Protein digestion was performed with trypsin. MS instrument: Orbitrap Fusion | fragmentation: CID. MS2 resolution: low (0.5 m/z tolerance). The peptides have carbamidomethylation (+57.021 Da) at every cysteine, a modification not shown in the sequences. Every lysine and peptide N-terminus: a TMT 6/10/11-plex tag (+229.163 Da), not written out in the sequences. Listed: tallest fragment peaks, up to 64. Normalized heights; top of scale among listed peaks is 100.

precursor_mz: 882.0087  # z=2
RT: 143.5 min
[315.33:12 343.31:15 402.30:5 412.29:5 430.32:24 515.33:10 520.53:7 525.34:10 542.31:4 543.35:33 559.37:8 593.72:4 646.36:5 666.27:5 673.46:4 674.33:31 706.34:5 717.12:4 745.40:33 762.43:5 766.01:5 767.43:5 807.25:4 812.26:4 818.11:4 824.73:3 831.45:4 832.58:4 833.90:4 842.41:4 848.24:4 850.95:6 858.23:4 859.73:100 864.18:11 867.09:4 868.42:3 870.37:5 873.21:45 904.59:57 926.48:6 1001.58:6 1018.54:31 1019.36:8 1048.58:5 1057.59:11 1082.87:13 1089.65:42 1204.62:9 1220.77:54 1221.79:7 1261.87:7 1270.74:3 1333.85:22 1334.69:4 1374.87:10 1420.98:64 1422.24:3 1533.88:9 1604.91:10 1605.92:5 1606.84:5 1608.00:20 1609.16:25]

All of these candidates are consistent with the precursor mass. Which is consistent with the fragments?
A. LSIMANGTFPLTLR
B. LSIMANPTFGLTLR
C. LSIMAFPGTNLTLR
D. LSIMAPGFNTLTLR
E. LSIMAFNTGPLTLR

Candidate B, LSIMANPTFGLTLR.

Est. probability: 0.99
Peak assignments:
559.37,y5
706.34,y6
904.59,y8
1018.54,y9
1089.65,y10
1220.77,y11
1333.85,y12
1420.98,y13
343.31,b1
430.32,b2
543.35,b3
674.33,b4
745.40,b5
859.73,b6
1057.59,b8
1204.62,b9
1261.87,b10
1374.87,b11
542.31,y5-NH3
1001.58,y9-NH3
412.29,b2-H2O
525.34,b3-H2O
842.41,b6-NH3
315.33,a1
402.30,a2
515.33,a3
646.36,a4
831.45,a6
873.21,parent-H2O²⁺
1019.36,y9 isotope
1221.79,y11 isotope
1334.69,y12 isotope